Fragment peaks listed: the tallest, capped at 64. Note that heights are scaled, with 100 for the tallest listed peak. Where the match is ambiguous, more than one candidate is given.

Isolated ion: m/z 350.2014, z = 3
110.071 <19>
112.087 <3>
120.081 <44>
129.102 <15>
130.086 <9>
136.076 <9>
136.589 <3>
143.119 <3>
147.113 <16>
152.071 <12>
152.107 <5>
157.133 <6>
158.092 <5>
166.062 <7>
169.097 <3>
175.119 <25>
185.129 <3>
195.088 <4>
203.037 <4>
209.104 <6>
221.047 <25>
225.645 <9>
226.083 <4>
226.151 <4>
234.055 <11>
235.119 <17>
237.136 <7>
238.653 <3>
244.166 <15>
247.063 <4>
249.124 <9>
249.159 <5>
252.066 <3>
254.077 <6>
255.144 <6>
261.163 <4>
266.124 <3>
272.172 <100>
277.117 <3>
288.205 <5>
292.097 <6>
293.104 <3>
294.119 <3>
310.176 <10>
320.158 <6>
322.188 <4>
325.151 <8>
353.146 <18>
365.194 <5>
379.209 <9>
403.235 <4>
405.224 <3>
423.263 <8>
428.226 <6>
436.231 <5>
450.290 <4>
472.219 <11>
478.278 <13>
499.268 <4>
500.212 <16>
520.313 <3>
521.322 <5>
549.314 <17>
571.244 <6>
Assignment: LAHGVALDPR
Certainty: 0.99
Other contenders: none in contention
Mods: none
Chemical formula: C46H77N15O13
Precursor mass error: -0.1 ppm
Share of listed intensity explained: 37%
Taxon: Bombyx mori
Residues whose order the peaks leave open: L1-A2, L7-D8
Matched peaks: imm. H at 110.071, imm. R-NH3 at 112.087, y2++ at 136.589, a2+ at 157.133, y1-NH3+ at 158.092, y1+ at 175.119, b2+ at 185.129, y2-NH3+ at 255.144, AHG internal at 266.124, y2+ at 272.172, b3+ at 322.188, AHGV internal at 365.194, b4+ at 379.209, b5+ at 478.278, a6+ at 521.322, b6+ at 549.314

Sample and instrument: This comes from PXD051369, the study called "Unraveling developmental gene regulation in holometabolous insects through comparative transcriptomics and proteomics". The origin of the sample is Bombyx mori. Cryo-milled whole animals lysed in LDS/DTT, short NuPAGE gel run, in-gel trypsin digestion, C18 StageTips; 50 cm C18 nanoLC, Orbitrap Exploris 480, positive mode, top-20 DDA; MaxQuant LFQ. The sample: material: whole animal; time: egg, freshly laid (white); stage: egg. The protein sample was treated with trypsin for digestion. Setup: Orbitrap Exploris 480, HCD.